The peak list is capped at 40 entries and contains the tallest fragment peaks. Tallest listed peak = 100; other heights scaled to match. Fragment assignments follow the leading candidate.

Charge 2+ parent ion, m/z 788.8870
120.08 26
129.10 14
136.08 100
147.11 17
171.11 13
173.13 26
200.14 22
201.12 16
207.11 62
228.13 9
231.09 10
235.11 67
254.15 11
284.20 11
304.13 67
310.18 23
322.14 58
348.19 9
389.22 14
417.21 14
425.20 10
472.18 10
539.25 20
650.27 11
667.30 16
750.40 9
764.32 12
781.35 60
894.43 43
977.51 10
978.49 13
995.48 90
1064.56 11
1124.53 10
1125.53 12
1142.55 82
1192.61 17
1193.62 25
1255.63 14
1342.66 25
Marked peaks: y1 +K (147.11), y2 +Y (310.18), y3 +D (425.20), y4 +N (539.25), y5 +Q (667.30), y6 +N (781.35), y7 +L (894.43), y8 +T (995.48), y9 +F (1142.55), y10 +L (1255.63), y11 +S (1342.66), b2 +YA (235.11), b3 +S (322.14), y1-H2O (129.10), y5-NH3 (650.27), y6-NH3 (764.32), y9-H2O (1124.53), y9-NH3 (1125.53), b3-H2O (304.13), b4-H2O (417.21), a2 (207.11), internal SL-CO (173.13), internal LN-CO (200.14), internal SL (201.12), internal LN (228.13), internal SLF (348.19), internal NQND (472.18), Imm-F (120.08), Imm-Y (136.08)
Peptide candidates:
#1 YASLFTLNQNDYK, probability 99%
Mods: none
Calculated monoisotopic mass: 1575.7569 Da
Mass error: +1.6 ppm
Matched intensity: 87%
From protein: Peptidoglycan hydrolase (PBR_2078, D8DY42)
Protein positions: 131-143
Measured neutral mass: 1575.759 Da

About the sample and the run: Species sampled: Segatella baroniae B14. Recorded for this sample: strain: B14; material: cells; medium: M2-B. Digestion enzyme: trypsin. How were the spectra acquired? On Q Exactive HF, using HCD.